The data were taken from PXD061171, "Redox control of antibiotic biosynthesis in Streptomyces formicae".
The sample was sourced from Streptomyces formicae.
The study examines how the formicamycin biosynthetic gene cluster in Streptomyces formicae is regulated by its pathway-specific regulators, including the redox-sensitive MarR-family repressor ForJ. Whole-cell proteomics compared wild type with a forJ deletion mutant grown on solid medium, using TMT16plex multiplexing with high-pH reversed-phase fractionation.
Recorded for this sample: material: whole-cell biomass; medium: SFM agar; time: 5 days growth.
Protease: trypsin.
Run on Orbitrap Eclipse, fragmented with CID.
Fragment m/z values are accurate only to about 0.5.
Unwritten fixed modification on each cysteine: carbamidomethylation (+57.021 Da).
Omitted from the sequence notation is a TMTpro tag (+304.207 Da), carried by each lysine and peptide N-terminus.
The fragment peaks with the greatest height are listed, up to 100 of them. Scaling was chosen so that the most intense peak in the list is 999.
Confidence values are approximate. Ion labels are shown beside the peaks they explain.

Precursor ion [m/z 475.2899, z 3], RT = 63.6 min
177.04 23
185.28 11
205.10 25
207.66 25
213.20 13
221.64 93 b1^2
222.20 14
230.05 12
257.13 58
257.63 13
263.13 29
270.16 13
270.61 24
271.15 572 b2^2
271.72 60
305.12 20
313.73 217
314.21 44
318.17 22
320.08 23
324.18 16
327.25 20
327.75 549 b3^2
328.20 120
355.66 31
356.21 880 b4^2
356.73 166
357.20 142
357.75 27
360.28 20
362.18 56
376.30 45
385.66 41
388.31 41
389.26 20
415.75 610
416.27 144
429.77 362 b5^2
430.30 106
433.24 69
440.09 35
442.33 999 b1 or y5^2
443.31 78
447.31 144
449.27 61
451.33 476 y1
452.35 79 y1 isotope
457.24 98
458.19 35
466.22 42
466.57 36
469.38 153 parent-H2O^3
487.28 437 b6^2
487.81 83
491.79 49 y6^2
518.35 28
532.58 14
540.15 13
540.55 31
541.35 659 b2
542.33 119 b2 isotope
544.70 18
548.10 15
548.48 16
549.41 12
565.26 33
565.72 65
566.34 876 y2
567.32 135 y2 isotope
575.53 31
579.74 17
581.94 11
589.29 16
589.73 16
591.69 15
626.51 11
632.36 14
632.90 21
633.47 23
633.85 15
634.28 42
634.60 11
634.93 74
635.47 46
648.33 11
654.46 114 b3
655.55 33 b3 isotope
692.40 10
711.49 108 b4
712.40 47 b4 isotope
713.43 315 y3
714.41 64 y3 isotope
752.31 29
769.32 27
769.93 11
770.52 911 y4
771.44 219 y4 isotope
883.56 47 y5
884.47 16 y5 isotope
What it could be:
#1 HVLGFDK, 99%
Molecular formula: C54[13C]14H108N12[15N]4O16; Monoisotopic mass: 1422.8480 Da; Error: -0.1 ppm; Share of listed intensity explained: 70%; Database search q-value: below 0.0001; Taxon: Streptomyces formicae; Observed mass: 1422.848 Da; Residues whose order the peaks leave open: none